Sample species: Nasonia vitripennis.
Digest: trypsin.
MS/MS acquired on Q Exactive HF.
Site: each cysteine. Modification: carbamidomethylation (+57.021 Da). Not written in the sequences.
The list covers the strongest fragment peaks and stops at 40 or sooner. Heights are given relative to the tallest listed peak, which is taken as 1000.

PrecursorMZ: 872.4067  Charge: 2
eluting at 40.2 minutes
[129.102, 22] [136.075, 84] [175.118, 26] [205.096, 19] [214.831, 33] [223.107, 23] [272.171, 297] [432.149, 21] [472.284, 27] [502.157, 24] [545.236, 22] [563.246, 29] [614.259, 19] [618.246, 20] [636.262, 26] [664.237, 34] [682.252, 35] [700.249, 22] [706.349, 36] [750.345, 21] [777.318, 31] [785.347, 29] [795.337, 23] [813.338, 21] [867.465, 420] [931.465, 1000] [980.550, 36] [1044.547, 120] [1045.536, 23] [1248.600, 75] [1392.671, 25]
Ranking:
1. YSTGSGM(+15.99)IPQSM(+15.99)SIPR	99%
PTMs: oxidation on M7 and oxidation on M12
Formula: C72H118N20O26S2
Monoisotopic mass: 1742.7968 Da
Precursor mass error: +1.2 ppm
Share of listed intensity explained: 88%
Protein: Uncharacterized protein (100123094, A0A7M7GFD3)
Residues: 71-86
Taxon: Nasonia vitripennis
Observed mass: 1742.799 Da
Residues the ladder does not order: Y1-T3, G4-S5, G6-M7, P9-Q10, S11-M12, S13-I14
Interpreted peaks: 136.08 is imm Y, 175.12 is y1, 223.11 is a2, 272.17 is y2, 472.28 is y4, 636.26 is b7-CH4SO, 682.25 is b7-H2O, 700.25 is b7, 706.35 is y6, 785.35 is a8, 795.34 is b8-H2O, 813.34 is b8, 867.47 is y8-CH4SO, 931.47 is y8, 980.55 is y9-CH4SO, 1044.55 is y9, 1248.60 is y11, 1392.67 is y13